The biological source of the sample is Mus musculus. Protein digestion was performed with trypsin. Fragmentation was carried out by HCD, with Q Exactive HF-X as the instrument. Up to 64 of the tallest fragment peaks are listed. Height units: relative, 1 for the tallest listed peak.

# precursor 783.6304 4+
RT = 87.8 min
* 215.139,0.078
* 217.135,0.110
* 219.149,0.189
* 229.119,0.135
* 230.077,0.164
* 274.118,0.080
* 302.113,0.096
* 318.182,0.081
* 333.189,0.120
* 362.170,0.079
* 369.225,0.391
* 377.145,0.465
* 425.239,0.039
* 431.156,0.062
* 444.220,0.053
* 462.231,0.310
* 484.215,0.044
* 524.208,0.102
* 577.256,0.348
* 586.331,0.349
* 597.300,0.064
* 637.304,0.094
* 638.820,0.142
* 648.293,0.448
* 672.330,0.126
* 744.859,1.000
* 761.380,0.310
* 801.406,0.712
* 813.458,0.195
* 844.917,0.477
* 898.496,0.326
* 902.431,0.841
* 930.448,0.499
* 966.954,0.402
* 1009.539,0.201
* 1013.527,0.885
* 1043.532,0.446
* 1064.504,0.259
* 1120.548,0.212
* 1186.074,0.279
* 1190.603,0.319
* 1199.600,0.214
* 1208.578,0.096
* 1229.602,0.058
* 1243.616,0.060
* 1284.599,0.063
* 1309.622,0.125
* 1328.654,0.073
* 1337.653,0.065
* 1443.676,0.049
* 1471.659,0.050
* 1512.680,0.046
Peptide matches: {"GELRDTILDWEDSLPDRDLMLADEASR": "99%"}
PTMs: none
Calculated monoisotopic mass: 3130.4877 Da
Explained intensity: 62%
Cleavages seen: 14 of 26
Source protein: NAD-dependent protein deacylase sirtuin-6 (Sirt6, P59941)
Location: 179-205
Order taken from the database: G1-T6, P15-D16, R17-M20, A25-R27
Ions assigned:
- internal TI, 215.139
- internal LD, 229.119
- internal DW-CO, 274.118
- internal DW, 302.113
- y3, 333.189
- internal DWE, 431.156
- y4-H2O, 444.220
- y4, 462.231
- internal PDRD, 484.215
- y5, 577.256
- internal PDRDL, 597.300
- y11^2+, 638.820
- y6, 648.293
- b6, 672.330
- y13^2+, 744.859
- y7, 761.380
- y14^2+, 801.406
- y15^2+, 844.917
- b8, 898.496
- y16^2+, 902.431
- y17^2+, 966.954
- b9, 1013.527
- b20^2+, 1186.074
- b10, 1199.600
- b11, 1328.654
- b12, 1443.676